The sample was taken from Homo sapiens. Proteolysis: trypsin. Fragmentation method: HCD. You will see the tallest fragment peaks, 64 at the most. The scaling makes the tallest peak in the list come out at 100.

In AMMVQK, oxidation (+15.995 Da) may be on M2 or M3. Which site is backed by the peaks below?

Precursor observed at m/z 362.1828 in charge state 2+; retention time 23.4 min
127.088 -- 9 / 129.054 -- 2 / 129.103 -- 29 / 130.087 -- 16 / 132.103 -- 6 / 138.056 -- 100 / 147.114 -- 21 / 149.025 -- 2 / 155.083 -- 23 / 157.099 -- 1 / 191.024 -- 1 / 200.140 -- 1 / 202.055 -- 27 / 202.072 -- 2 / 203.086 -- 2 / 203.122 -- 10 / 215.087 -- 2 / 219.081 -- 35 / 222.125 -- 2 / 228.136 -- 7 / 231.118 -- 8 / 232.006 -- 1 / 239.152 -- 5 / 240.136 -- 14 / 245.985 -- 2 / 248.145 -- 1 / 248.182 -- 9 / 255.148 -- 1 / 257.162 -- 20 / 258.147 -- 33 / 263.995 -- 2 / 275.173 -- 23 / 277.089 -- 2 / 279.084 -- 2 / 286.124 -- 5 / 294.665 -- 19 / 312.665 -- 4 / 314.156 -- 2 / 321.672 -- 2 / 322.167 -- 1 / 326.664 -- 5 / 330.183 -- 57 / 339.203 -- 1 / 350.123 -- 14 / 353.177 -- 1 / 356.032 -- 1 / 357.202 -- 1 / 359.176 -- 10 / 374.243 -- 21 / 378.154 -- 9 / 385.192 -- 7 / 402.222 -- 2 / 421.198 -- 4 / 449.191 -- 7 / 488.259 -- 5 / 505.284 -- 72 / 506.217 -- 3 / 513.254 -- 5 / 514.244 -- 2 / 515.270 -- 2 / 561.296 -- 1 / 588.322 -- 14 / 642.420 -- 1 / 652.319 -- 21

M2, not M3, is consistent with b2 at 219.081 and y4 at 505.284. AM[Oxidation]MVQK, with M2 as the site.

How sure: 99%
Peak labels:
y4: 505.284
p-CH4SO(2+): 330.183
b2: 219.081
y2-NH3: 258.147
y1-H2O: 129.103
b2-CH4SO: 155.083
y2: 275.173
y5: 652.319
y3: 374.243
y1: 147.114
y2-H2O: 257.162
y5-CH4SO(2+): 294.665
y1-NH3: 130.087
y5-CH4SO: 588.322
b3: 350.123
int. MVQ: 359.176
int. M[Oxidation]MV: 378.154
b4-CH4SO: 385.192
b4: 449.191
b3-CH4SO: 286.124
y5(2+): 326.664
y4-NH3: 488.259
b5-CH4SO: 513.254
a4: 421.198
int. M[Oxidation]MVQ: 506.217
p-H2O(2+): 353.177